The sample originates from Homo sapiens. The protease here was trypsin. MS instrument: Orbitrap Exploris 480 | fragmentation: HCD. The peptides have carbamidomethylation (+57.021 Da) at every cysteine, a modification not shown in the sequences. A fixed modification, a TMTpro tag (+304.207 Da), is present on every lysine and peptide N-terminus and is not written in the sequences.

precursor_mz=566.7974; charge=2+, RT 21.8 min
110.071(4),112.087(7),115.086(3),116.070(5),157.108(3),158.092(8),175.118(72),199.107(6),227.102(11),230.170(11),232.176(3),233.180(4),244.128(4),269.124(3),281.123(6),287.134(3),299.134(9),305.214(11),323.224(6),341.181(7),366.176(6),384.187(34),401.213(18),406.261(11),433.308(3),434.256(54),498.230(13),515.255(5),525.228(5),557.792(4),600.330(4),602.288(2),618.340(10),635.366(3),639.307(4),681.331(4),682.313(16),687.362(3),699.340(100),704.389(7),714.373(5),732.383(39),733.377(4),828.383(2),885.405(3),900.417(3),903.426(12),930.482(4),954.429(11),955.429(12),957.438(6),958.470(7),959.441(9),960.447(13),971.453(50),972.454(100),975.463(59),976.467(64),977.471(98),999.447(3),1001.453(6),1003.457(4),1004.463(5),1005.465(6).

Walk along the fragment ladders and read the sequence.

The precursor is at m/z 566.7974, its charge is 2+, and its neutral mass is 1131.580 Da.

Reading from the C-terminal end, the y series starts at water plus a proton (19.018):
y1 175.118: +156.100 = R
y3 401.213: +226.095 = possibly E + P (order not shown)
y4 515.255: +114.042 = N
y5 602.288: +87.033 = S
y6 699.340: +97.052 = P
Remainder from the last y ion to MH+: 433.25 = E with the terminal +304.21

b series, N-terminal end first, starting from the mass of a proton (1.007):
b1 434.256: +433.249 = E with the terminal +304.21
b3 618.340: +184.084 = possibly P + S (order not shown)
b4 732.383: +114.043 = N
b6 958.470: +226.087 = possibly E + P (order not shown)
From the last b ion to the whole peptide (MH+, less water): 156.11 = R

So far the sequence reads EPSN[226.087 Da]R, with masses in place of the unread parts.

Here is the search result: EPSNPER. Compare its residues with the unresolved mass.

226.087: PE, 226.095 by calculation
The peptide's calculated mass is 1131.584 Da.

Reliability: 95%
Annotated peaks: {"175.118": "y(1)", "401.213": "y(3)", "515.255": "y(4)", "602.288": "y(5)", "699.340": "y(6)", "434.256": "b(1)", "618.340": "b(3)", "732.383": "b(4)", "958.470": "b(6)", "157.108": "y(1)-H2O", "158.092": "y(1)-NH3", "287.134": "y(2)-NH3", "384.187": "y(3)-NH3", "498.230": "y(4)-NH3", "681.331": "y(6)-H2O", "682.313": "y(6)-NH3", "600.330": "b(3)-H2O", "714.373": "b(4)-H2O", "406.261": "a(1)", "704.389": "a(4)", "930.482": "a(6)", "557.792": "precursor-H2O^2+", "199.107": "internal PE-CO", "227.102": "internal PE", "281.123": "internal PSN-H2O", "299.134": "internal PSN", "525.228": "internal PSNPE", "112.087": "Imm-R-NH3", "305.214": "intact tag"}